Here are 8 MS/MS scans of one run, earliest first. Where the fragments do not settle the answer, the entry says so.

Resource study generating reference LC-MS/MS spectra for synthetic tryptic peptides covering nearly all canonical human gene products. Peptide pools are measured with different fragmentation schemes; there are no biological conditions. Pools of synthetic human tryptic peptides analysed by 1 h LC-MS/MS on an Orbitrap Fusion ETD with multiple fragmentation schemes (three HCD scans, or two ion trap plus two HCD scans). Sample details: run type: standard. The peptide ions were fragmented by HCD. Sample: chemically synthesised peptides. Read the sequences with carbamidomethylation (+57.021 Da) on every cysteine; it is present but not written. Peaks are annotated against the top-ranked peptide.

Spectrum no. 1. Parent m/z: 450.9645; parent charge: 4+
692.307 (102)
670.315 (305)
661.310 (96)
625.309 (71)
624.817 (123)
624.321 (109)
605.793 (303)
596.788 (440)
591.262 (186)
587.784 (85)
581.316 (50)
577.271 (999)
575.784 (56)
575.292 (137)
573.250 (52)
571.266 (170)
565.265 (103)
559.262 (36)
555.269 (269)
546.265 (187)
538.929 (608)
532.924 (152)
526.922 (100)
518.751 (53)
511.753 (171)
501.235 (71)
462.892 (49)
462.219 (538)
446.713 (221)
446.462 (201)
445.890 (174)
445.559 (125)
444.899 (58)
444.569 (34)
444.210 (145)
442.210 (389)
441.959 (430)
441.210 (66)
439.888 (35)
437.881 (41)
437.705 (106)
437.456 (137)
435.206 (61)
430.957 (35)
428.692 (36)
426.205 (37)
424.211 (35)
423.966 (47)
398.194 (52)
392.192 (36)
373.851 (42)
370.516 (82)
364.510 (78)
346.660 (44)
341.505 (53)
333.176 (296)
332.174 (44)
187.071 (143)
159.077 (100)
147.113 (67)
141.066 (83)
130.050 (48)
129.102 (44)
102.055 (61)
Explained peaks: y1 147.113 | y3 333.176 | y4 462.219 | y5 591.262 | y6 692.307 | y6++ 346.660 | y11++ 625.309 | y12+++ 462.892 | y13+++ 501.235 | y14+++ 538.929 | y15+++ 577.271 | b2 187.071 | b7++ 398.194 | b9++ 511.753 | b9+++ 341.505 | b10++ 555.269 | b10+++ 370.516 | b11++ 605.793 | b12++ 670.315 | y1-H2O 129.102 | y4-H2O 444.210 | y5-H2O 573.250 | b10-H2O++ 546.265 | b11-H2O++ 596.788 | b12-H2O++ 661.310 | a2 159.077 | parent-H2O++++ 446.462 | Imm-E 102.055 | parent-H2O++++ iso1 446.713
Best match: ADLDHSRQVSTEEGEK, probability 99%
Modified residues: none
Stretches of unproven order: S6-R7, Q8-V9, G14-E15

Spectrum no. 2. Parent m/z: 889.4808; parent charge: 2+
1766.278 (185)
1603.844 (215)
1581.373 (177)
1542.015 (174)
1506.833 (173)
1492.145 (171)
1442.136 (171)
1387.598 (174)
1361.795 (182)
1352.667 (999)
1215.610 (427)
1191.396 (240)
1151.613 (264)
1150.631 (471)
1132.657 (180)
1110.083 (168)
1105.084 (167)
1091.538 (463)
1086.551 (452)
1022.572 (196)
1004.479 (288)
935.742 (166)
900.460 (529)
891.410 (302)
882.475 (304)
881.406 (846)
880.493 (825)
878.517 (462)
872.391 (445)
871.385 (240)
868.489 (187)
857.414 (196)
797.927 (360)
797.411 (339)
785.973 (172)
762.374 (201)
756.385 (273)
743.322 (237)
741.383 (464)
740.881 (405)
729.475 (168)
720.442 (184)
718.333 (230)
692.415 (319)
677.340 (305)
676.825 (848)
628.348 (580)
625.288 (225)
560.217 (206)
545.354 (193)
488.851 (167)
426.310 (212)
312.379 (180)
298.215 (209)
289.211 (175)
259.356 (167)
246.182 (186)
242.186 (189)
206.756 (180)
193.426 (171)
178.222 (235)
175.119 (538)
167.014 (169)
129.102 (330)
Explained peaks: y1 175.119 | y5 628.348 | y8 900.460 | y10 1086.551 | y11 1215.610 | y12 1352.667 | y12++ 676.825 | y13++ 740.881 | y14++ 797.411 | b3 298.215 | b4 426.310 | b6 692.415 | b8 878.517 | b10 1022.572 | b11 1150.631 | b15 1603.844 | b5-H2O 545.354 | parent-H2O++ 880.493 | LK internal 242.186 | y13++ iso1 741.383
Best match: ALLKHESVGSQPLQDR, probability 99%
Modified residues: none
Stretches of unproven order: A1-L2, S7-V8, G9-S10, P12-D15

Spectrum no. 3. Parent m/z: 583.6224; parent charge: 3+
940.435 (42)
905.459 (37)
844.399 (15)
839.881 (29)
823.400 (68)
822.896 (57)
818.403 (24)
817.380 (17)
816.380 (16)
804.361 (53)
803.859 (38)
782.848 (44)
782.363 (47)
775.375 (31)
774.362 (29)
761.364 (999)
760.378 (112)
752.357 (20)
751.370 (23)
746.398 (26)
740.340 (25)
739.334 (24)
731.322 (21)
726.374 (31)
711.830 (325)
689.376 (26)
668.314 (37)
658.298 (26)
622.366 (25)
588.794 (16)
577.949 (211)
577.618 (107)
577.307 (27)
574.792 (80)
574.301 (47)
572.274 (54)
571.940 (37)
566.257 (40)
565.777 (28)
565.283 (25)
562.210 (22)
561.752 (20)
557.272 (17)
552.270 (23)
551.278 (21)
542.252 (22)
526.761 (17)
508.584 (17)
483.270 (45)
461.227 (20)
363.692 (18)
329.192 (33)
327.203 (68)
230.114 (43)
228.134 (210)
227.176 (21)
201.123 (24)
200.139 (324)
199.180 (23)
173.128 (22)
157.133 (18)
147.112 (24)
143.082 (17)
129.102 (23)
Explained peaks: y1 147.112 | y6 689.376 | y7 746.398 | y12++ 668.314 | y13++ 711.830 | y14++ 761.364 | b2 228.134 | b3 327.203 | y1-H2O 129.102 | y14-H2O++ 752.357 | a2 200.139 | parent-H2O+++ 577.618 | parent-NH3+++ 577.949
Best match: NIVSCDSNIGADKVEK, probability 90%
Modified residues: only the fixed ones
Stretches of unproven order: N1-I2, C5-I9, A11-E15

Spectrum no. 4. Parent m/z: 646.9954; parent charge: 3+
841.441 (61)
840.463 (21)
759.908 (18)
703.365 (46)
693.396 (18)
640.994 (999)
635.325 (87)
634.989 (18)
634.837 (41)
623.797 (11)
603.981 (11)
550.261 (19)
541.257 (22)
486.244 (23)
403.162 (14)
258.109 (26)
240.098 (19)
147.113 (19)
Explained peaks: y1 147.113 | y6 693.396 | y7 840.463 | y11++ 634.837 | y12++ 703.365 | y13++ 759.908 | y14++ 841.441 | y15+++ 603.981 | b2 258.109 | b9++ 550.261 | b10++ 623.797 | b2-H2O 240.098 | b3-H2O 403.162 | b9-H2O++ 541.257 | parent-H2O+++ 640.994
Best match: EQYLHGNKEFFQSAIK, probability 90%
Modified residues: none
Stretches of unproven order: G6-E9, F11-I15

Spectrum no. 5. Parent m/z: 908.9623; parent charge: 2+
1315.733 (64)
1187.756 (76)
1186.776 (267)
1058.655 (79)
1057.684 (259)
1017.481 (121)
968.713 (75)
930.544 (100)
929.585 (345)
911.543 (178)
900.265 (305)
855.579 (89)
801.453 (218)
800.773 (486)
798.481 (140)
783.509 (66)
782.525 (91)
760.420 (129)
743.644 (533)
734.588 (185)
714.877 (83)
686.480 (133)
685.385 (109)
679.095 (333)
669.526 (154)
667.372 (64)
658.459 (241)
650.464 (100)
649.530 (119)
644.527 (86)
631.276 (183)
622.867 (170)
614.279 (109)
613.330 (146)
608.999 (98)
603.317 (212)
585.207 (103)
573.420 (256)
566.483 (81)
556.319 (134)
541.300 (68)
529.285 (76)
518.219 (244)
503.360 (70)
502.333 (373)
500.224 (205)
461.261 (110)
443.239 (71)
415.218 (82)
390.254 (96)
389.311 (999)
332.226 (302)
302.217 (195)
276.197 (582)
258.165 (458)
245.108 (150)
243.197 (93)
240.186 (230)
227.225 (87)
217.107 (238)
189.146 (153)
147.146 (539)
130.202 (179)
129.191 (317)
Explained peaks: y4 502.333 | b9-H2O++ 500.224 | b11-NH3++ 614.279
Best match: SEDEGIEKENLAILEK, probability 60%

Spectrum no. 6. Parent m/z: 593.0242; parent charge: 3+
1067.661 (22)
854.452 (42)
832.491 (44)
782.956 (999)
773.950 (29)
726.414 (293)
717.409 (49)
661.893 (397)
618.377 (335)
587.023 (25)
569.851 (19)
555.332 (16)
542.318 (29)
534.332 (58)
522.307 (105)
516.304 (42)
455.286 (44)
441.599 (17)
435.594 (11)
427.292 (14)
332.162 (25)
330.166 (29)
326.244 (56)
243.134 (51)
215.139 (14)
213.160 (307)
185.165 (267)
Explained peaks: y9 1067.661 | y9++ 534.332 | y10++ 569.851 | y11++ 618.377 | y12++ 661.893 | y13++ 726.414 | y14++ 782.956 | y14+++ 522.307 | y15++ 832.491 | y15+++ 555.332 | b2 213.160 | b3 326.244 | b4 455.286 | b5 542.318 | y13-H2O++ 717.409 | y14-H2O++ 773.950 | a2 185.165 | a4 427.292 | parent-H2O+++ 587.023 | LE-CO internal 215.139 | LE internal 243.134 | LES internal 330.166
Best match: LVLESPAPVEVNLKLR, probability 90%
Modified residues: none
Stretches of unproven order: P8-R16

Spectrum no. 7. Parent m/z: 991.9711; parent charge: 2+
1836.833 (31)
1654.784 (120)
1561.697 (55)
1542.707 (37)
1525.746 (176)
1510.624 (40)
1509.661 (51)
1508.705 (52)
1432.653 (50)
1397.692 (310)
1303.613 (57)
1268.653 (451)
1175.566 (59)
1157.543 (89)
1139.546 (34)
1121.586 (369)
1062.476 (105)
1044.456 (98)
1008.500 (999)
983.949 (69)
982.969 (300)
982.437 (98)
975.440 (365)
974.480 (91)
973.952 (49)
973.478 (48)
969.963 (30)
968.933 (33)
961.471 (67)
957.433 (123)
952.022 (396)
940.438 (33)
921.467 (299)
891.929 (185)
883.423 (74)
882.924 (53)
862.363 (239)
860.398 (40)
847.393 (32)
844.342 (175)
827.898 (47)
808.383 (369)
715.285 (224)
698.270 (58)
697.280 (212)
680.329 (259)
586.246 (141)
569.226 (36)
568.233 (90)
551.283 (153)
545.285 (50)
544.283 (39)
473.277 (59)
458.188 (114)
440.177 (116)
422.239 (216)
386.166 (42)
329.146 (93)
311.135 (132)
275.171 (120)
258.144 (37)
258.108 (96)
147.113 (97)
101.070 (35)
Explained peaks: y1 147.113 | y2 275.171 | y3 422.239 | y4 551.283 | y5 680.329 | y6 808.383 | y7 921.467 | y8 1008.500 | y9 1121.586 | y10 1268.653 | y11 1397.692 | y12 1525.746 | y13 1654.784 | y13++ 827.898 | y14++ 891.929 | b3 329.146 | b4 458.188 | b5 586.246 | b6 715.285 | b7 862.363 | b8 975.440 | b9 1062.476 | b10 1175.566 | b11 1303.613 | b12 1432.653 | b13 1561.697 | b15 1836.833 | y2-NH3 258.144 | y14-H2O++ 882.924 | y14-NH3++ 883.423 | b3-H2O 311.135 | b4-H2O 440.177 | b5-H2O 568.233 | b5-NH3 569.226 | b6-H2O 697.280 | b6-NH3 698.270 | b7-H2O 844.342 | b8-H2O 957.433 | b9-H2O 1044.456 | b10-H2O 1157.543 | parent-H2O++ 982.969 | QE internal 258.108 | QEQ internal 386.166 | Imm-Q 101.070
Best match: EAQEQEFLSLQEEFQK, probability 99%
Modified residues: none
Stretches of unproven order: E1-A2

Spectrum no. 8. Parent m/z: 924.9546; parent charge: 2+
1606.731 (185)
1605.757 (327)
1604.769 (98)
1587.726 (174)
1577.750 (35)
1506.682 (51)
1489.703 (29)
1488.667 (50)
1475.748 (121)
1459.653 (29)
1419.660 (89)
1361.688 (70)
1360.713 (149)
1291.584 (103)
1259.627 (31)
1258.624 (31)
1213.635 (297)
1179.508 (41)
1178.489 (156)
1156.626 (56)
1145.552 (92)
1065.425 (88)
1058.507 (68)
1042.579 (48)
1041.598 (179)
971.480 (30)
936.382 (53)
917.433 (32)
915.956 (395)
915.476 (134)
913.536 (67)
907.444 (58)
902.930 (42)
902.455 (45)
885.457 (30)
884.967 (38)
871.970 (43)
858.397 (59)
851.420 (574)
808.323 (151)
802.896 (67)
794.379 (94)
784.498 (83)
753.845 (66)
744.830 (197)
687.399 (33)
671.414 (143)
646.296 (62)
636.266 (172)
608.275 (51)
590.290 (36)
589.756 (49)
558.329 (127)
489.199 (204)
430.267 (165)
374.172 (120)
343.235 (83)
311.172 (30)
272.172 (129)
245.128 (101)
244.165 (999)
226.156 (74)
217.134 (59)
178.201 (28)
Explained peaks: y2 244.165 | y3 343.235 | y4 430.267 | y5 558.329 | y6 671.414 | y7 784.498 | y8 913.536 | y9 1041.598 | y10 1156.626 | y11 1213.635 | y12 1360.713 | y13 1475.748 | y14 1604.769 | y14++ 802.896 | y15++ 851.420 | b2 245.128 | b3 374.172 | b4 489.199 | b5 636.266 | b7 808.323 | b8 936.382 | b9 1065.425 | b10 1178.489 | b11 1291.584 | b12 1419.660 | b13 1506.682 | b14 1605.757 | y2-H2O 226.156 | y14-NH3++ 794.379 | b13-H2O 1488.667 | b14-H2O 1587.726 | a2 217.134 | a5 608.275 | a14 1577.750 | parent-H2O++ 915.956
Best match: FPEDFGDQEILQSVPK, probability 99%
Modified residues: none
Stretches of unproven order: P15-K16
Likely also present: ISQNFLSSINEDIDPR (2+), giving y2 272.172 | y7 858.397 | y8 971.480 | y9 1058.507 | y10 1145.552 | y11 1258.624